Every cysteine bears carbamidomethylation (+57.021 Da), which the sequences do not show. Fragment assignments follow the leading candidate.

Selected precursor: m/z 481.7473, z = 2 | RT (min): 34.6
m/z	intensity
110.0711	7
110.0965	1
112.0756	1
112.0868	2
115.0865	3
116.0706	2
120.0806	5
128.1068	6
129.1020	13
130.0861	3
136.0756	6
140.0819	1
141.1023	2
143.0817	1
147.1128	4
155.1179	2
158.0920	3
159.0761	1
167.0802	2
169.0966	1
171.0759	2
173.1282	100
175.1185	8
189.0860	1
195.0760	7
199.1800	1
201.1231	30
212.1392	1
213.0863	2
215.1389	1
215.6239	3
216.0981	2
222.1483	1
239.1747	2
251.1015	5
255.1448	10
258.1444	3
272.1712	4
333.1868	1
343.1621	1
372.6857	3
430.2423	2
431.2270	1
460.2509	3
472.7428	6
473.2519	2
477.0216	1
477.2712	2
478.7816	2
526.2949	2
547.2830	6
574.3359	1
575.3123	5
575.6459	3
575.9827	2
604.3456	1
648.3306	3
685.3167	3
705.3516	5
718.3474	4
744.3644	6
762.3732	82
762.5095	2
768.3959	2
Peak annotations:
112.09: imm R-NH3
158.09: y1-NH3
159.08: int(GT)
171.08: int(TS-H2O)
173.13: a2
175.12: y1
189.09: int(TS)
201.12: b2
216.10: int(GGT)
255.14: y2-NH3
258.14: b3
272.17: y2
372.69: y8-H2O²⁺
431.23: y9²⁺
460.25: y4
472.74: precursor-H2O²⁺
547.28: y5
648.33: y6
705.35: y7
744.36: y8-H2O
762.37: y8
Proposed peptide: TVGGTSSTPR (prob. 99%)
Modified residues: none | Chemical formula: C38H67N13O16 | Theoretical neutral mass: 961.4829 Da | Backbone bonds with an ion: 8 of 9 | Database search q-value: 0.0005 | Measured neutral mass: 961.480 Da

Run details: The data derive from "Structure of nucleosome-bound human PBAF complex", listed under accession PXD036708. The sample was taken from Homo sapiens. The sample: strain: Expi293F; material: purified recombinant PBAF complex bound to acetylated nucleosome; treatment: DSS cross-linking with ADP-BeF3. Enzymatic digestion was performed using trypsin. Recorded with HCD fragmentation (instrument: Q Exactive).